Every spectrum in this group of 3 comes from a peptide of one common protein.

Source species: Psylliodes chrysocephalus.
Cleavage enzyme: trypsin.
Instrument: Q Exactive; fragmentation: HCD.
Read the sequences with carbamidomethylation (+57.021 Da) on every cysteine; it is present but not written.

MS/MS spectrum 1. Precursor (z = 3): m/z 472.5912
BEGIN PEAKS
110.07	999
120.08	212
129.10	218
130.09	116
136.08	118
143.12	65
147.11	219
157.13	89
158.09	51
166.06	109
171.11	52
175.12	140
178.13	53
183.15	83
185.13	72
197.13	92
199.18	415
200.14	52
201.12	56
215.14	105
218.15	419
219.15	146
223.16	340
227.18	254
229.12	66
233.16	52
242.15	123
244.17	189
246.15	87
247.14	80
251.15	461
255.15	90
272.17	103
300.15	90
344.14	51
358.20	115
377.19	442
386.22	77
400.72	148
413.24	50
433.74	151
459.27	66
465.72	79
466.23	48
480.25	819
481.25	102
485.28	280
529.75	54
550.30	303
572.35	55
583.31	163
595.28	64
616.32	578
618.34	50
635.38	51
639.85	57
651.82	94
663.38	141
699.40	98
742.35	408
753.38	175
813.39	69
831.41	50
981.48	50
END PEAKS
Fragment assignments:
175.12 → y1
272.17 → y2
386.22 → y3
485.28 → y4
616.32 → y5
753.38 → y6
377.19 → y6(2+)
433.74 → y7(2+)
583.31 → y10(2+)
639.85 → y11(2+)
251.15 → b2
550.30 → b5
663.38 → b6
400.72 → b7(2+)
158.09 → y1-17
255.15 → y2-17
300.15 → y5-17(2+)
223.16 → a2
635.38 → a6
157.13 → LA-28 internal
185.13 → LA internal
201.12 → LD-28 internal
229.12 → LD internal
413.24 → LALD internal
110.07 → imm(H)
Match: HLALDIHMVNPR [0.99]

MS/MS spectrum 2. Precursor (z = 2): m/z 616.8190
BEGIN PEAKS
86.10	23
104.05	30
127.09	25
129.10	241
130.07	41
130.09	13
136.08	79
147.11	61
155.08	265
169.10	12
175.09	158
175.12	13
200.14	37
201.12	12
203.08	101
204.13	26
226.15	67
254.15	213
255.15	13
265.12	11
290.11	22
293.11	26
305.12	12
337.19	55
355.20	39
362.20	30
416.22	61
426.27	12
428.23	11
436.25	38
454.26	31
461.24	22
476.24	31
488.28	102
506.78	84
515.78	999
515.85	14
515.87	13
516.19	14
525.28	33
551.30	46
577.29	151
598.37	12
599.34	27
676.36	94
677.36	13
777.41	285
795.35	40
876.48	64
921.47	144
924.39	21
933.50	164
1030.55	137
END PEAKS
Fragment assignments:
147.11 → y1
362.20 → y3
476.24 → y4
577.29 → y5
676.36 → y6
777.41 → y7
876.48 → y8
933.50 → y9
1030.55 → y10
515.78 → y10(2+)
551.30 → y11(2+)
203.08 → b2
129.10 → y1-18
130.09 → y1-17
506.78 → y10-18(2+)
175.09 → a2
127.09 → PG-28 internal
155.08 → PG internal
169.10 → AP internal
201.12 → VT internal
254.15 → PGV internal
355.20 → PGVT internal
416.22 → TVTN internal
454.26 → PGVTV internal
104.05 → imm(M)
Match: MAPGVTVTNSQK [0.99]

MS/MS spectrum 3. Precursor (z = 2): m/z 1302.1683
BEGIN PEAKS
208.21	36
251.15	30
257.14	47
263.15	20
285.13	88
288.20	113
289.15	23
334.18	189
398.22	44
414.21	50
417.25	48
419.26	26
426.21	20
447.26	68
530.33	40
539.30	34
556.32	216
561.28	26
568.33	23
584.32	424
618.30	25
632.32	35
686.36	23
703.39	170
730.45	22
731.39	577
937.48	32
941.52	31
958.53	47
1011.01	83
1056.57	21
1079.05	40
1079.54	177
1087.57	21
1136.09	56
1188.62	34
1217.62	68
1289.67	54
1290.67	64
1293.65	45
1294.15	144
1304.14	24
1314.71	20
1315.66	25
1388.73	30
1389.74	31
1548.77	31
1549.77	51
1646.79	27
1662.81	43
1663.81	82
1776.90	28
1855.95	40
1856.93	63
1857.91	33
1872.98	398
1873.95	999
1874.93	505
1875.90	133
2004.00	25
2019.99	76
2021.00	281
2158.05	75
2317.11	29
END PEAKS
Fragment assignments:
288.20 → y2
417.25 → y3
530.33 → y4
730.45 → y6
958.53 → y8
1087.57 → y9
1188.62 → y10
1289.67 → y11
1388.73 → y12
1548.77 → y13
1662.81 → y14
1079.05 → y18(2+)
334.18 → b3
447.26 → b4
584.32 → b5
731.39 → b6
941.52 → b8
686.36 → y12-17(2+)
419.26 → a4
556.32 → a5
703.39 → a6
1293.65 → parent-17(2+)
398.22 → LHF internal
414.21 → YLH internal
561.28 → YLHF internal
1290.67 → y11 iso1
1389.74 → y12 iso1
1549.77 → y13 iso1
1663.81 → y14 iso1
Match: AVYLHFPINCVTTENNSIIEIR [0.99]

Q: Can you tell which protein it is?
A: Large ribosomal subunit protein uL6 (PSYICH_LOCUS4786, A0A9P0CHS1).

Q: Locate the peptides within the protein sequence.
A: HLALDIHMVNPR (40-51), AVYLHFPINCVTTENNSIIEIR (92-113), MAPGVTVTNSQK (126-137).

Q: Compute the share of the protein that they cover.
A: 46 of 188 amino acid residues (24%).